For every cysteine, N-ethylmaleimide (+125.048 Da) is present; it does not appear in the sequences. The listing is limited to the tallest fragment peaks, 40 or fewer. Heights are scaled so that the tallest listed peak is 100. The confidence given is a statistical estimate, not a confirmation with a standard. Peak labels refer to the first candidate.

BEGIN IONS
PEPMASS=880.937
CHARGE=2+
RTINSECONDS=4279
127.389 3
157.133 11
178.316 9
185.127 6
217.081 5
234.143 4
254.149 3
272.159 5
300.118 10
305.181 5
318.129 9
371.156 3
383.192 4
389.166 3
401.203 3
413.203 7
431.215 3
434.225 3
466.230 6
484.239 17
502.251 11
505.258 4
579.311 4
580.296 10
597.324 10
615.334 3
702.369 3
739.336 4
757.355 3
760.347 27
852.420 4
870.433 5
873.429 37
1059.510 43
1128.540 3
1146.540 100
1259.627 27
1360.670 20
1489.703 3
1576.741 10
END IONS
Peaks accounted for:
873.43 y(8)
1360.67 y(12)
1489.70 y(13)
1576.74 y(14)
185.13 b(2)
272.16 b(3)
401.20 b(4)
254.15 b(3)-H2O
383.19 b(4)-H2O
870.43 b(8)-H2O
157.13 a(2)
300.12 SET-H2O internal
318.13 SET internal
Interpretation: AISEDKPFPSETTPNK 0.40; else AIESDKPFPSETTPNK 0.35
The peaks leave doubt about the order of one residue pair.

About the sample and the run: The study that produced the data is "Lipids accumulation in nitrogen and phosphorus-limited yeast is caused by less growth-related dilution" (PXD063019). The study covers Yarrowia lipolytica and Rhodotorula toruloides. Conditions of this sample: strain: IFO0880; material: cells; method: label-free data-dependent acquisition, Orbitrap Fusion Lumos. The protease used was trypsin. Frag. method: HCD.